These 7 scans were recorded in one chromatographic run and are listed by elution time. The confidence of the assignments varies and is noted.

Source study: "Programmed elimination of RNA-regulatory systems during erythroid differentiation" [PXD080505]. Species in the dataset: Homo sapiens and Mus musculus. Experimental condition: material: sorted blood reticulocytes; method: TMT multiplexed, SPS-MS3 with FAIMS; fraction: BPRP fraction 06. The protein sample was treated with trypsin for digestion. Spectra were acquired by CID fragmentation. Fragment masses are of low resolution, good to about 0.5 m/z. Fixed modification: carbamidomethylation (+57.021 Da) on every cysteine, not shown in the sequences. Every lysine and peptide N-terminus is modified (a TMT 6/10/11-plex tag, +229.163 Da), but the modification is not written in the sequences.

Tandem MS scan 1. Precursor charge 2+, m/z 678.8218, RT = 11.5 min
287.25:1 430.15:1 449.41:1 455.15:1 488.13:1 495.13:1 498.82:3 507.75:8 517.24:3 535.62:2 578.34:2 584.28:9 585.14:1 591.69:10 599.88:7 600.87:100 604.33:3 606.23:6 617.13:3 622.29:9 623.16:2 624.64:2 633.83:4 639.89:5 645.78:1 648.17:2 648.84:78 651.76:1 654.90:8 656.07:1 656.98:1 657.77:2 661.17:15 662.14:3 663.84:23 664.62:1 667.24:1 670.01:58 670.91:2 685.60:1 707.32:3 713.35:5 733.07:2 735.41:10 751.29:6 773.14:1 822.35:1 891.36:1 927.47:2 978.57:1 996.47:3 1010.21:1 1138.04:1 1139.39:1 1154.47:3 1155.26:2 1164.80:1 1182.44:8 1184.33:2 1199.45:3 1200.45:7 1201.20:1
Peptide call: GPAEESSSWR with a sodium ion in place of a proton (+21.982 Da) (unlocalised), probability 90%
Peak identities:
287.25 1 unassigned
430.15 1 unassigned
449.41 1 unassigned
455.15 1 unassigned
488.13 1 unassigned
495.13 1 unassigned
498.82 3 unassigned
507.75 8 unassigned
517.24 3 y4-H2O
535.62 2 unassigned
578.34 2 unassigned
584.28 9 unassigned
585.14 1 unassigned
591.69 10 unassigned
599.88 7 unassigned
600.87 100 unassigned
604.33 3 y5-H2O
606.23 6 b4
617.13 3 unassigned
622.29 9 y5
623.16 2 y5 13C
624.64 2 unassigned
633.83 4 unassigned
639.89 5 unassigned
645.78 1 unassigned
648.17 2 unassigned
648.84 78 unassigned
651.76 1 unassigned
654.90 8 unassigned
656.07 1 unassigned
656.98 1 unassigned
657.77 2 unassigned
661.17 15 unassigned
662.14 3 unassigned
663.84 23 unassigned
664.62 1 unassigned
667.24 1 unassigned
670.01 58 precursor-H2O 2+
670.91 2 unassigned
685.60 1 unassigned
707.32 3 a5
713.35 5 unassigned
733.07 2 unassigned
735.41 10 b5
751.29 6 y6
773.14 1 unassigned
822.35 1 unassigned
891.36 1 unassigned
927.47 2 unassigned
978.57 1 unassigned
996.47 3 b8
1010.21 1 unassigned
1138.04 1 unassigned
1139.39 1 unassigned
1154.47 3 a9
1155.26 2 unassigned
1164.80 1 unassigned
1182.44 8 b9
1184.33 2 unassigned
1199.45 3 unassigned
1200.45 7 unassigned
1201.20 1 unassigned

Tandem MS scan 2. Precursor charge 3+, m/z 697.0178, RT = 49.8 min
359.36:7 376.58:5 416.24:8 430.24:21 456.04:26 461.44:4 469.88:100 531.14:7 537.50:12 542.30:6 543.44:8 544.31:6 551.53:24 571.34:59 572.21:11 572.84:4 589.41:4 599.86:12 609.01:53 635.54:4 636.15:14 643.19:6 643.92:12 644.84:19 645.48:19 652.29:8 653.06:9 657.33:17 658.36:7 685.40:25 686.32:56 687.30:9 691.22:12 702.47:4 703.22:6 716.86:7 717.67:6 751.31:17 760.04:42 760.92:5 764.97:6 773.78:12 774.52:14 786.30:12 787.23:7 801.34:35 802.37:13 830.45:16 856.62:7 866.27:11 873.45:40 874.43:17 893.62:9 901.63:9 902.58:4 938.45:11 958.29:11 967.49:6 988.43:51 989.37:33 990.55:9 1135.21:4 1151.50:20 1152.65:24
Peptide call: LIDN[Deamidated]DHYDSENIAAIR, probability 98%
Mods: deamidation on N4
Chemical formula: C87[13C]4H142N23[15N]O32
Intensity explained: 69%
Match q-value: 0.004
Peak identities:
359.36 7 unassigned
376.58 5 unassigned
416.24 8 unassigned
430.24 21 y4
456.04 26 unassigned
461.44 4 unassigned
469.88 100 b6 2+
531.14 7 unassigned
537.50 12 unassigned
542.30 6 unassigned
543.44 8 unassigned
544.31 6 unassigned
551.53 24 unassigned
571.34 59 b3
572.21 11 b3 13C
572.84 4 unassigned
589.41 4 unassigned
599.86 12 b8-H2O 2+
609.01 53 b8 2+
635.54 4 unassigned
636.15 14 unassigned
643.19 6 b9-H2O 2+
643.92 12 unassigned
644.84 19 y11 2+
645.48 19 unassigned
652.29 8 b9 2+
653.06 9 unassigned
657.33 17 y6
658.36 7 unassigned
685.40 25 unassigned
686.32 56 b4
687.30 9 b4 13C
691.22 12 precursor-H2O 3+
702.47 4 y12 2+
703.22 6 unassigned
716.86 7 b10 2+
717.67 6 unassigned
751.31 17 unassigned
760.04 42 y13 2+
760.92 5 unassigned
764.97 6 unassigned
773.78 12 b11 2+
774.52 14 unassigned
786.30 12 y7
787.23 7 y7 13C
801.34 35 b5
802.37 13 b5 13C
830.45 16 b12 2+
856.62 7 unassigned
866.27 11 b13 2+
873.45 40 y8
874.43 17 y8 13C
893.62 9 unassigned
901.63 9 b14 2+
902.58 4 unassigned
938.45 11 b6
958.29 11 b15 2+
967.49 6 unassigned
988.43 51 y9
989.37 33 y9 13C
990.55 9 unassigned
1135.21 4 unassigned
1151.50 20 y10
1152.65 24 unassigned

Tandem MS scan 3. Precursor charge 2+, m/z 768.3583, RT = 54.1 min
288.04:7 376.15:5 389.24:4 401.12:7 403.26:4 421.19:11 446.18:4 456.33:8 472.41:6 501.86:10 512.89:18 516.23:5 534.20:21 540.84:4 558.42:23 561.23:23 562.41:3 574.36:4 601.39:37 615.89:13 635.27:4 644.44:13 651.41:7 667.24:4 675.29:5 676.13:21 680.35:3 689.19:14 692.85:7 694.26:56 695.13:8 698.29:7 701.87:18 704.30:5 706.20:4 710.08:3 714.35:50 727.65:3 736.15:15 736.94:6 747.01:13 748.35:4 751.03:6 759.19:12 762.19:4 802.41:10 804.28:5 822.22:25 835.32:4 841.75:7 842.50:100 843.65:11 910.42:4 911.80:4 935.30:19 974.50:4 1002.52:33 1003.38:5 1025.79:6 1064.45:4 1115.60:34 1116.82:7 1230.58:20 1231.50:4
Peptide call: ELELQCLDGDD, probability 99%
Mods: only the fixed ones
Chemical formula: C60[13C]4H103N14[15N]O26S
Intensity explained: 61%
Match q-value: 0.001
Peak identities:
288.04 7 y3-H2O
376.15 5 unassigned
389.24 4 unassigned
401.12 7 unassigned
403.26 4 unassigned
421.19 11 y4
446.18 4 unassigned
456.33 8 unassigned
472.41 6 b2
501.86 10 unassigned
512.89 18 unassigned
516.23 5 y5-H2O
534.20 21 y5
540.84 4 unassigned
558.42 23 unassigned
561.23 23 unassigned
562.41 3 unassigned
574.36 4 unassigned
601.39 37 b3
615.89 13 unassigned
635.27 4 unassigned
644.44 13 unassigned
651.41 7 unassigned
667.24 4 unassigned
675.29 5 unassigned
676.13 21 y6-H2O
680.35 3 unassigned
689.19 14 unassigned
692.85 7 unassigned
694.26 56 y6
695.13 8 y6 13C
698.29 7 unassigned
701.87 18 unassigned
704.30 5 unassigned
706.20 4 unassigned
710.08 3 unassigned
714.35 50 b4
727.65 3 unassigned
736.15 15 unassigned
736.94 6 unassigned
747.01 13 unassigned
748.35 4 unassigned
751.03 6 unassigned
759.19 12 precursor-H2O 2+
762.19 4 unassigned
802.41 10 unassigned
804.28 5 y7-H2O
822.22 25 y7
835.32 4 unassigned
841.75 7 unassigned
842.50 100 b5
843.65 11 b5 13C
910.42 4 unassigned
911.80 4 unassigned
935.30 19 y8
974.50 4 a6
1002.52 33 b6
1003.38 5 b6 13C
1025.79 6 unassigned
1064.45 4 y9
1115.60 34 b7
1116.82 7 unassigned
1230.58 20 b8
1231.50 4 b8 13C

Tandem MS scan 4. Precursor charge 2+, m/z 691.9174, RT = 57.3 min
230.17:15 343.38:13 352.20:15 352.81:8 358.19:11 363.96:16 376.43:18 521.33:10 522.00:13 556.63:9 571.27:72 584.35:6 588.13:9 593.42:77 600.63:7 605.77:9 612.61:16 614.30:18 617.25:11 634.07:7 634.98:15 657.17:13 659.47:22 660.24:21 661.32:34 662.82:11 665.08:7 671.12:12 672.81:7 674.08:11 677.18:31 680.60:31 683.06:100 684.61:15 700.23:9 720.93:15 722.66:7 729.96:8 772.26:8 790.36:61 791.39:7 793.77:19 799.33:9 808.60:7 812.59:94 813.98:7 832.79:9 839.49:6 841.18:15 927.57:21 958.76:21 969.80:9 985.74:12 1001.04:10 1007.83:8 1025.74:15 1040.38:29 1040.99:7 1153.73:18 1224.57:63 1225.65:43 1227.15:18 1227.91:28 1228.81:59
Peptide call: IIDEVVSK plus a sodium ion in place of a proton (+21.982 Da), site not determined, probability 70%
Peak identities:
230.17 15 unassigned
343.38 13 b1
352.20 15 unassigned
352.81 8 unassigned
358.19 11 y1-H2O
363.96 16 unassigned
376.43 18 y1
521.33 10 unassigned
522.00 13 unassigned
556.63 9 unassigned
571.27 72 b3
584.35 6 unassigned
588.13 9 unassigned
593.42 77 unassigned
600.63 7 unassigned
605.77 9 unassigned
612.61 16 unassigned
614.30 18 unassigned
617.25 11 unassigned
634.07 7 unassigned
634.98 15 unassigned
657.17 13 unassigned
659.47 22 unassigned
660.24 21 unassigned
661.32 34 y4
662.82 11 unassigned
665.08 7 unassigned
671.12 12 unassigned
672.81 7 unassigned
674.08 11 unassigned
677.18 31 unassigned
680.60 31 unassigned
683.06 100 precursor-H2O 2+
684.61 15 unassigned
700.23 9 unassigned
720.93 15 unassigned
722.66 7 unassigned
729.96 8 unassigned
772.26 8 unassigned
790.36 61 unassigned
791.39 7 unassigned
793.77 19 unassigned
799.33 9 unassigned
808.60 7 unassigned
812.59 94 y5
813.98 7 unassigned
832.79 9 unassigned
839.49 6 unassigned
841.18 15 unassigned
927.57 21 y6
958.76 21 unassigned
969.80 9 unassigned
985.74 12 unassigned
1001.04 10 unassigned
1007.83 8 unassigned
1025.74 15 unassigned
1040.38 29 y7
1040.99 7 unassigned
1153.73 18 unassigned
1224.57 63 unassigned
1225.65 43 unassigned
1227.15 18 unassigned
1227.91 28 unassigned
1228.81 59 unassigned

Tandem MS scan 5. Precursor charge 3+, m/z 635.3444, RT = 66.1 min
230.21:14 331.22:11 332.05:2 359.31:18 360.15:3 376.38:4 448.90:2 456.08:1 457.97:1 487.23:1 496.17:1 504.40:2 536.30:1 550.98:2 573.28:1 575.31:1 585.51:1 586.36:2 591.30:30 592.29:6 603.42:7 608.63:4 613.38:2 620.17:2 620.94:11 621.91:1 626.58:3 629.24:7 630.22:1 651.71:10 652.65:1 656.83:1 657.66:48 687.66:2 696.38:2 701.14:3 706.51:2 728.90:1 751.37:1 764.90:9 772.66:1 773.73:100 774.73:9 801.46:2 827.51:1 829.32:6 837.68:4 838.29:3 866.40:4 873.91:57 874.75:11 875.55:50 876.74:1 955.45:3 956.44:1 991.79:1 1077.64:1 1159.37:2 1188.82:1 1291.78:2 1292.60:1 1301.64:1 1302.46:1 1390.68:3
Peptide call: EPFPTIYVDSQK and a sodium ion in place of a proton (+21.982 Da), position not fixed by the fragments, probability 90%
Peak identities:
230.21 14 unassigned
331.22 11 a1
332.05 2 unassigned
359.31 18 b1
360.15 3 b1 13C
376.38 4 y1
448.90 2 b6-H2O 2+
456.08 1 unassigned
457.97 1 unassigned
487.23 1 unassigned
496.17 1 unassigned
504.40 2 y2
536.30 1 unassigned
550.98 2 unassigned
573.28 1 unassigned
575.31 1 unassigned
585.51 1 unassigned
586.36 2 unassigned
591.30 30 y3
592.29 6 y3 13C
603.42 7 b3
608.63 4 unassigned
613.38 2 unassigned
620.17 2 unassigned
620.94 11 unassigned
621.91 1 unassigned
626.58 3 unassigned
629.24 7 unassigned
630.22 1 unassigned
651.71 10 y9 2+
652.65 1 unassigned
656.83 1 unassigned
657.66 48 b9 2+
687.66 2 unassigned
696.38 2 unassigned
701.14 3 b10 2+
706.51 2 unassigned
728.90 1 unassigned
751.37 1 unassigned
764.90 9 unassigned
772.66 1 unassigned
773.73 100 y11 2+
774.73 9 unassigned
801.46 2 unassigned
827.51 1 unassigned
829.32 6 unassigned
837.68 4 unassigned
838.29 3 unassigned
866.40 4 unassigned
873.91 57 unassigned
874.75 11 unassigned
875.55 50 unassigned
876.74 1 unassigned
955.45 3 unassigned
956.44 1 unassigned
991.79 1 unassigned
1077.64 1 unassigned
1159.37 2 unassigned
1188.82 1 unassigned
1291.78 2 unassigned
1292.60 1 unassigned
1301.64 1 unassigned
1302.46 1 unassigned
1390.68 3 unassigned

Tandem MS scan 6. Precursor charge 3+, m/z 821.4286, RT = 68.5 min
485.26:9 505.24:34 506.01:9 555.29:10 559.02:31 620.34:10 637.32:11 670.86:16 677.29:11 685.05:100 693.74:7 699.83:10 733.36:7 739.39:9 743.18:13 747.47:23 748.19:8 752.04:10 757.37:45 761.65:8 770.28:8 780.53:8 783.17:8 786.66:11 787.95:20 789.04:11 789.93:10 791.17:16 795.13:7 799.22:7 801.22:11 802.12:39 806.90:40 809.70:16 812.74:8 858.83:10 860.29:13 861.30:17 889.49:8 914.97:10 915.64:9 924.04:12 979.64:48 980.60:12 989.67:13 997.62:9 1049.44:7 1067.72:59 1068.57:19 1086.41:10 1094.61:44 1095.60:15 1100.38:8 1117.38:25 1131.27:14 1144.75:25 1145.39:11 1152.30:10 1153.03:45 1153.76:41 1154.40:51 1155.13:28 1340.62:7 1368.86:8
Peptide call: VGVTVAQTTMEPHLLEACVR plus a sodium ion in place of a proton (+21.982 Da), site not determined, probability 90%
Peak identities:
485.26 9 b3
505.24 34 y4
506.01 9 unassigned
555.29 10 unassigned
559.02 31 unassigned
620.34 10 unassigned
637.32 11 unassigned
670.86 16 unassigned
677.29 11 unassigned
685.05 100 b11 2+
693.74 7 unassigned
699.83 10 unassigned
733.36 7 b12 2+
739.39 9 y12 2+
743.18 13 unassigned
747.47 23 y6
748.19 8 unassigned
752.04 10 unassigned
757.37 45 unassigned
761.65 8 unassigned
770.28 8 unassigned
780.53 8 unassigned
783.17 8 unassigned
786.66 11 unassigned
787.95 20 unassigned
789.04 11 unassigned
789.93 10 unassigned
791.17 16 unassigned
795.13 7 unassigned
799.22 7 unassigned
801.22 11 unassigned
802.12 39 b13 2+
806.90 40 unassigned
809.70 16 unassigned
812.74 8 unassigned
858.83 10 b14 2+
860.29 13 y7
861.30 17 unassigned
889.49 8 y15 2+
914.97 10 b15 2+
915.64 9 unassigned
924.04 12 unassigned
979.64 48 b16 2+
980.60 12 unassigned
989.67 13 y17 2+
997.62 9 y8
1049.44 7 unassigned
1067.72 59 y19 2+
1068.57 19 unassigned
1086.41 10 unassigned
1094.61 44 y9
1095.60 15 y9 13C
1100.38 8 unassigned
1117.38 25 unassigned
1131.27 14 unassigned
1144.75 25 b19 2+
1145.39 11 unassigned
1152.30 10 unassigned
1153.03 45 unassigned
1153.76 41 unassigned
1154.40 51 unassigned
1155.13 28 unassigned
1340.62 7 unassigned
1368.86 8 b11

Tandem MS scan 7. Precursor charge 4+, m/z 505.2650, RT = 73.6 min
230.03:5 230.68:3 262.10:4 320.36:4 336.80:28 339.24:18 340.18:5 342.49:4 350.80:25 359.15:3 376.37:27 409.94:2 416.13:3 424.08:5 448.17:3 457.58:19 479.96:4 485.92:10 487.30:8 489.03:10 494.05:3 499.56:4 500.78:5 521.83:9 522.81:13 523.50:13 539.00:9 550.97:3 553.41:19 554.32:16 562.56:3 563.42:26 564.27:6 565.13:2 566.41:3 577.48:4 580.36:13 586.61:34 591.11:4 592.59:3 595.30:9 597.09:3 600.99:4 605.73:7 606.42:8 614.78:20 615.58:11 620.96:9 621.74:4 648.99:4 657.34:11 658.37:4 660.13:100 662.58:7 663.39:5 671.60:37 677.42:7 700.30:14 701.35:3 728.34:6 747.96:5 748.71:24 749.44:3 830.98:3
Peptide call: no reliable match